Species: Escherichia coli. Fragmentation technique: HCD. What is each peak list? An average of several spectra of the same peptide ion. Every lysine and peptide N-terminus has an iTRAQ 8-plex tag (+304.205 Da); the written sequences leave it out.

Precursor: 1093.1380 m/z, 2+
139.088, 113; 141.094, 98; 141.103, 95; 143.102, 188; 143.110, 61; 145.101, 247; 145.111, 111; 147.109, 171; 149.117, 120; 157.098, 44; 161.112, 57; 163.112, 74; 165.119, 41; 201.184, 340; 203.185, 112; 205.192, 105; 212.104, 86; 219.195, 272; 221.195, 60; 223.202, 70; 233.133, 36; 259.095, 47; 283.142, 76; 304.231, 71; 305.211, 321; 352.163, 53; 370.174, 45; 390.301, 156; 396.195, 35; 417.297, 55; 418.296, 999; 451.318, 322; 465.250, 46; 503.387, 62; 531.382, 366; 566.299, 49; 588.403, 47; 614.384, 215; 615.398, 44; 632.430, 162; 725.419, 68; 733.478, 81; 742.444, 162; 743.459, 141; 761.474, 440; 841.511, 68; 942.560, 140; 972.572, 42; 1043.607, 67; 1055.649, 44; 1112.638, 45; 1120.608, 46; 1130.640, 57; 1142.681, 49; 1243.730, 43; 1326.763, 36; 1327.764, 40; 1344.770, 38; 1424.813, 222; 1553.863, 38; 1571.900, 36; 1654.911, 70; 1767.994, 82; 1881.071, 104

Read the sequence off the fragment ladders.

Taking the precursor at m/z 1093.1380 with its charge of 2+, we get a neutral mass of 2184.261 Da.

y ladder from the C-terminus, baseline water + proton = 19.018:
y1 451.318: +432.300 = K(+304.21)
y2 614.384: +163.066 = Y
y3 742.444: +128.060 = Q
y4 841.511: +99.067 = V
y5 942.560: +101.049 = T
y6 1055.649: +113.089 = L/I
y7 1142.681: +87.032 = S
y9 1327.764: +185.083 = maybe A + N, or G + Q; order not shown
y10 1424.813: +97.049 = P
y11 1553.863: +129.050 = E
y12 1654.911: +101.048 = T
y13 1767.994: +113.083 = L/I
What remains between the final y ion and the whole peptide (MH+)? 417.27 = L/I with the terminal +304.21

b series | from N-terminus | start H+ (1.007):
b1 418.296: +417.289 = L/I with the terminal +304.21
b2 531.382: +113.086 = L/I
b3 632.430: +101.048 = T
b4 761.474: +129.044 = E
b6 972.572: +211.098 = maybe N + P; order not shown
b7 1043.607: +71.035 = A
b8 1130.640: +87.033 = S
b9 1243.730: +113.090 = L/I
b10 1344.770: +101.040 = T
b12 1571.900: +227.130 = maybe A + R, or L/I + N, or Q + V; order not shown
Gap between the last b ion and the whole peptide (MH+, less water): 595.36 = maybe K(+304.21) + Y; order not shown

Joining the ladders at b 972.572 and y 1327.764: 114.06 = N

For the matched peptide, ILTEPNASITVQYK, the calculated mass is 2184.262 Da. The ladders do not distinguish L from I.

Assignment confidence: 99%
Fragment ions:
212.10,internal PN
283.14,internal PNA
305.21,tag ion
370.17,internal PNAS
390.30,a1
418.30,b1
451.32,y1
503.39,a2
531.38,b2
614.38,y2
632.43,b3
725.42,y3-NH3
733.48,a4
742.44,y3
743.46,b4-H2O
761.47,b4
841.51,y4
942.56,y5
972.57,b6
1043.61,b7
1055.65,y6
1112.64,b8-H2O
1130.64,b8
1142.68,y7
1243.73,b9
1326.76,b10-H2O
1327.76,y9
1344.77,b10
1424.81,y10
1553.86,y11
1571.90,b12
1654.91,y12
1767.99,y13